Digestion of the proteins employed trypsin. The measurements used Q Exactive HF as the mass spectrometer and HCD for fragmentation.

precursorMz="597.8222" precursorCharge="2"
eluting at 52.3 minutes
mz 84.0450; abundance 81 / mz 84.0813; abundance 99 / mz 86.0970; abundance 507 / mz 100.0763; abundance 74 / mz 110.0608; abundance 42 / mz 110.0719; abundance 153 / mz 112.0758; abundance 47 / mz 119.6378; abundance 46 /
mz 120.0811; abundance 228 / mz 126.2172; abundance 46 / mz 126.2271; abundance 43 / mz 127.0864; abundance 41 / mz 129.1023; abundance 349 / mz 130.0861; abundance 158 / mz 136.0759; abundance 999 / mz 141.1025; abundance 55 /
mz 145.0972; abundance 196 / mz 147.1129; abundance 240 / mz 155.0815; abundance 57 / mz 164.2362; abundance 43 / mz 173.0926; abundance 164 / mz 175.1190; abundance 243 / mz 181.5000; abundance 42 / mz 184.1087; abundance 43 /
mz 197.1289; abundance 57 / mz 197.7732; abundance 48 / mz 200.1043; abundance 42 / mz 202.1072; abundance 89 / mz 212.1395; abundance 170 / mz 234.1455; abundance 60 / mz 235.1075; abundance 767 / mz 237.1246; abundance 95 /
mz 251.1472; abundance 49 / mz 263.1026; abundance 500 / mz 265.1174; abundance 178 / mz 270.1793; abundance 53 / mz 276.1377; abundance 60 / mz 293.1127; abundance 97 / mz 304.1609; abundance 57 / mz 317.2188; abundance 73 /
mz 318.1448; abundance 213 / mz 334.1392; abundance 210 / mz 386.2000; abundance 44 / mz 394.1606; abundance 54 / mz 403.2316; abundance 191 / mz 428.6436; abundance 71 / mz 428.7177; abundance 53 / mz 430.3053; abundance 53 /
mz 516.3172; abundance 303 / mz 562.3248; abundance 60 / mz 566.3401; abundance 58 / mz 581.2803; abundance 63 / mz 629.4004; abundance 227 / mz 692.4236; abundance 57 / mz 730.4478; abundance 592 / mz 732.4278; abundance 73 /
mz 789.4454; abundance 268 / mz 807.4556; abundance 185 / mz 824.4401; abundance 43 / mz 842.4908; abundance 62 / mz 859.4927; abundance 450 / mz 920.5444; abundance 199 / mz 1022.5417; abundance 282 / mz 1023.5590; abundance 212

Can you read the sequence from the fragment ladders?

Precursor m/z = 597.8222, charge = 2+, neutral mass = 1193.630 Da.

Reading the y ions from the C-terminus, with water plus a proton (19.018) as the start:
y1 175.1190: +156.1012 = R
y2 304.1609: +129.0419 = E
y3 403.2316: +99.0707 = V
y4 516.3172: +113.0856 = L/I
y5 629.4004: +113.0832 = L/I
y6 730.4478: +101.0474 = T
y7 859.4927: +129.0449 = E
y8 1022.5417: +163.0490 = Y
Step from the last y ion to MH+: 172.10 = a gap that may be A + T (this step gives no order)

Combined: [gap 172.10]YETLLVER. These steps give only the mass of each gap. I and L are not distinguished.

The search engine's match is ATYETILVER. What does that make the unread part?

The gap of 172.10 is AT, calculated 172.085.
Total: 1193.629 Da calculated, 1193.630 Da from the precursor.

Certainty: 99%
Peak labels: {"imm. Y": 136.0759, "y6": 730.4478, "imm. L/I": 86.0970, "y7": 859.4927, "y4": 516.3172, "y8": 1022.5417, "y1": 175.1190, "y5": 629.4004, "b3-H2O": 318.1448, "a2": 145.0972, "y3": 403.2316, "internal-TY": 265.1174, "b2": 173.0926, "internal-YE": 293.1127, "internal-TY-CO": 237.1246, "imm. E-H2O": 84.0450, "b2-H2O": 155.0815, "y2": 304.1609, "internal-TYE": 394.1606, "y3-NH3": 386.2000}
Probable second peptide in the scan: DFAAGGISAAVSK [z=2] - y1 147.1129, y2 234.1455, b2 263.1026, b3 334.1392, y6 562.3248, y8 732.4278, y9 789.4454